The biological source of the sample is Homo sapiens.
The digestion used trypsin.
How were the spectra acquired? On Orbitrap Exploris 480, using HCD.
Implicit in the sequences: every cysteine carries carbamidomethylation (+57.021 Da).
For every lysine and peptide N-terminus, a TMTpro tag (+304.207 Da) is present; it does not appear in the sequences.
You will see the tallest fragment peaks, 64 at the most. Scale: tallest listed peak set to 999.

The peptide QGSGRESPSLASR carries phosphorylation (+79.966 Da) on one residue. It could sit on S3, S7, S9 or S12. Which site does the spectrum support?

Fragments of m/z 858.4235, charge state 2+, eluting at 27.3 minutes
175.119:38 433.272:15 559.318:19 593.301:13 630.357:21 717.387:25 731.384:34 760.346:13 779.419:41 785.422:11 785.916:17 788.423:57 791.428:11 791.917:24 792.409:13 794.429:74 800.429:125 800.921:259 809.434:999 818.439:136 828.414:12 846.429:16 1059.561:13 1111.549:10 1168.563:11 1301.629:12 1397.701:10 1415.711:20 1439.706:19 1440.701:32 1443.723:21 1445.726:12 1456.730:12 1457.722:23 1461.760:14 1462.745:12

The modification is located at S3, i.e. QGS[+79.9663]GRESPSLASR. On the basis of y7 at 717.387, y8 at 846.429 and y10 at 1059.561, the site that fits is S3, not S7. There is a fit between y6 at 630.357, y7 at 717.387 and y8 at 846.429 and S3, and none between y6 at 630.357, y7 at 717.387 and y8 at 846.429 and S9. ion(s): y6 at 630.357, y7 at 717.387 and y8 at 846.429 | fits: S3 | does not fit: S12.

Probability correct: 0.99
Matched peaks: 175.119: y1, 433.272: b1, 559.318: b3-98, 593.301: y12-98^2+, 630.357: y6, 717.387: y7, 809.434: parent-98^2+, 828.414: y8-18, 846.429: y8, 1059.561: y10